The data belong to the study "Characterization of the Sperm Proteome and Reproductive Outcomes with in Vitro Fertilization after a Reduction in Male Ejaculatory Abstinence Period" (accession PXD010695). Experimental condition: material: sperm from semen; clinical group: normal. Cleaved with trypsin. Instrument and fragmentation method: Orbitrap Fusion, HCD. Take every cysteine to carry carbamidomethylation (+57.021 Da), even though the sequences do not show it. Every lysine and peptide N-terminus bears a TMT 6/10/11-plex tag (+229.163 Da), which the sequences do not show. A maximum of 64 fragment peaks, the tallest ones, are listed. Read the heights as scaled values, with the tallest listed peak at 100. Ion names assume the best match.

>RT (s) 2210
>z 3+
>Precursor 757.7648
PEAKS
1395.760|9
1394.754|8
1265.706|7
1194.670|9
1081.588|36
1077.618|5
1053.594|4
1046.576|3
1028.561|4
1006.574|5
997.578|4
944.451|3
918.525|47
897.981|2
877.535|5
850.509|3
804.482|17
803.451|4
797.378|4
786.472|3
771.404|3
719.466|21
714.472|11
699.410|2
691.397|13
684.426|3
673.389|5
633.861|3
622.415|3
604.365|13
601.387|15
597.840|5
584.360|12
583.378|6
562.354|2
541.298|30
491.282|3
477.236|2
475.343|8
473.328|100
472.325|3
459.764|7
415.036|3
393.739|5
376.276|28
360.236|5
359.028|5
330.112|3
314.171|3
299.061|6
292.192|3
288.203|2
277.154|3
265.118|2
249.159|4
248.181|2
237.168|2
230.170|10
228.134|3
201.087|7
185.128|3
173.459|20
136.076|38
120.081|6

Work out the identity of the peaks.
120.081 = imm. F, 136.076 = imm. Y, 185.128 = int(LA), 201.087 = int(AE), 228.134 = int(LN), 230.170 = tag ion, 237.168 = y2++, 249.159 = int(YL-CO), 277.154 = int(YL), 314.171 = int(LAE), 376.276 = y1, 473.328 = y2, 477.236 = int(YLAE), 491.282 = b2, 583.378 = y3-H2O, 584.360 = y3-NH3, 601.387 = y3, 604.365 = b3, 673.389 = b4-H2O, 691.397 = b4, 714.472 = y4, 786.472 = b5-H2O, 804.482 = b5, 877.535 = y5, 918.525 = b6, 1006.574 = y6, 1053.594 = a7, 1077.618 = y7, 1081.588 = b7, 1194.670 = b8, 1265.706 = b9, 1394.754 = b10, 1395.760 = b10 iso1

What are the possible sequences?
NFLSLNYLAEYLQPK (confidence 99%)

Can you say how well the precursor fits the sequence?
With a calculated m/z of 757.7645, the error comes to +0.4 ppm.

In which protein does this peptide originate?
Transforming growth factor beta receptor type 3 (TGFBR3, Q03167), residues 202 to 216.

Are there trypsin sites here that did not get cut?
The peptide contains none.

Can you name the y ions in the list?
y1, y2, y3, y4, y5, y6 and y7.